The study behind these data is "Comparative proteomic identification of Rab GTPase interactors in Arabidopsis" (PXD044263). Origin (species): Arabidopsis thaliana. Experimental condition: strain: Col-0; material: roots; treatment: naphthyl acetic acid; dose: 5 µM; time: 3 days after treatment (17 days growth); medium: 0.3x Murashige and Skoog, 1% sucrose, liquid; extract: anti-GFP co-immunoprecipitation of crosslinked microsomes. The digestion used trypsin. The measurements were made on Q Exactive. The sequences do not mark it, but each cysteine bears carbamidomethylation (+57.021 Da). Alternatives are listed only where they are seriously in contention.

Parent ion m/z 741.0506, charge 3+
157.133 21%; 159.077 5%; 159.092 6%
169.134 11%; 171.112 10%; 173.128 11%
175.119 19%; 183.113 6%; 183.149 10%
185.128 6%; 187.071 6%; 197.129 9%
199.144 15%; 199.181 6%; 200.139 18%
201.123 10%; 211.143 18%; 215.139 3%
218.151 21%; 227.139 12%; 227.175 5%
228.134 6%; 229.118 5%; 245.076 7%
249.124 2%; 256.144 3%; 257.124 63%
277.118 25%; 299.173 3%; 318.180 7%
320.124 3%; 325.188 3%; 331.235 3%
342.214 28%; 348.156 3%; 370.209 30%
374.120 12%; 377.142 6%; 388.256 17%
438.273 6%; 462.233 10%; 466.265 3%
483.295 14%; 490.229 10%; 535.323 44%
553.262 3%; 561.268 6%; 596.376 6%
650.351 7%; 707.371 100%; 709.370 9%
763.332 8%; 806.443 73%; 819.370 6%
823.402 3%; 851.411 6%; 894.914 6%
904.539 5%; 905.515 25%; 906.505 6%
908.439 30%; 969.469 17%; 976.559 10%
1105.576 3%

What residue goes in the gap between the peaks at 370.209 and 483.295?
Subtraction gives 113.086, which matches the residue mass of leucine or isoleucine (L/I) (113.084).

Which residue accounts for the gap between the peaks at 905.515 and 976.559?
A residue mass of 71.037, that of alanine (A), matches the observed gap of 71.044.

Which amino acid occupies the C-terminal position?
It is lysine (K).

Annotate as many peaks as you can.
157.133: internal LA-CO | 171.112: internal AV | 185.128: internal LA | 199.144: internal VV | 199.181: internal IL-CO | 200.139: y2-H2O | 201.123: y2-NH3 | 218.151: y2 | 227.175: internal IL | 228.134: internal NI | 229.118: internal LD | 245.076: internal DE | 249.124: internal EF-CO | 257.124: b3 | 277.118: internal EF | 299.173: internal ANI | 318.180: internal FGL | 320.124: internal GDF | 331.235: y3 | 342.214: a4 | 348.156: internal FEA | 370.209: b4 | 374.120: internal DEE | 388.256: y4 | 466.265: b5-NH3 | 483.295: b5 | 535.323: y5 | 596.376: b6 | 650.351: y6 | 707.371: y7 | 806.443: y8 | 905.515: y9 | 976.559: y10 | 1105.576: y11

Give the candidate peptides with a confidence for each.
#1 AANILLDEEFEAVVGDFGLAK, probability 99%

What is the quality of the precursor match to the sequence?
With a calculated m/z of 741.0511, the error comes to -0.6 ppm.